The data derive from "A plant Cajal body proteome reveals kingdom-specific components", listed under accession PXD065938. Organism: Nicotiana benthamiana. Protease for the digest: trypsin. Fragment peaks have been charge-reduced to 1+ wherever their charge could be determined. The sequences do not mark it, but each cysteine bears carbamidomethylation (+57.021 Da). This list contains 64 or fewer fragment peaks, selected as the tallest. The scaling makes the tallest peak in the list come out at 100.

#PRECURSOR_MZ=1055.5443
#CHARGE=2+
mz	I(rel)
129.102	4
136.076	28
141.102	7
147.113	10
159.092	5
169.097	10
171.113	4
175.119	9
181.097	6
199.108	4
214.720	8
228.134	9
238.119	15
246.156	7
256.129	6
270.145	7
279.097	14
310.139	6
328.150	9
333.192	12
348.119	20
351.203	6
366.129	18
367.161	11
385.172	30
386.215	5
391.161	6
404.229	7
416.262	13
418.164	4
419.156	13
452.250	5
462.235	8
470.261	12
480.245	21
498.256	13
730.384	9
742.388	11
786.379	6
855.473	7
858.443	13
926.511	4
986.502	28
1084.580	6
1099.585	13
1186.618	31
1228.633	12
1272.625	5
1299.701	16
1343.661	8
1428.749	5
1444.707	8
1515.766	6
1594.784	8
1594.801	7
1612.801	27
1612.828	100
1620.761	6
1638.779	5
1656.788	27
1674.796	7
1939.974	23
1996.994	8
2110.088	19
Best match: IGPTEPSELSIQQNAQ[+0.9840]GLAR [65%] or IGPTEPSELSIQQN[+0.9840]AQGLAR [30%]
Observed mass: 2109.074 Da
Marked peaks, assuming the first: y1 at 175.119 | y2 at 246.156 | y4 at 416.262 | y7 at 730.384 | y8 at 858.443 | y9 at 986.502 | y10 at 1099.585 | y11 at 1186.618 | y12 at 1299.701 | y13 at 1428.749 | y14 at 1515.766 | y15 at 1612.828 | y18 at 1939.974 | y19 at 1996.994 | b2 at 171.113 | b5 at 498.256 | b4-H2O at 351.203 | b5-H2O at 480.245 | a5 at 470.261 | p at 2110.088 | int PT-H2O at 181.097 | int PT at 199.108 | int GPT-H2O at 238.119 | int GPT at 256.129 | int PTE-H2O at 310.139 | int PTE at 328.150 | int GPTE at 385.172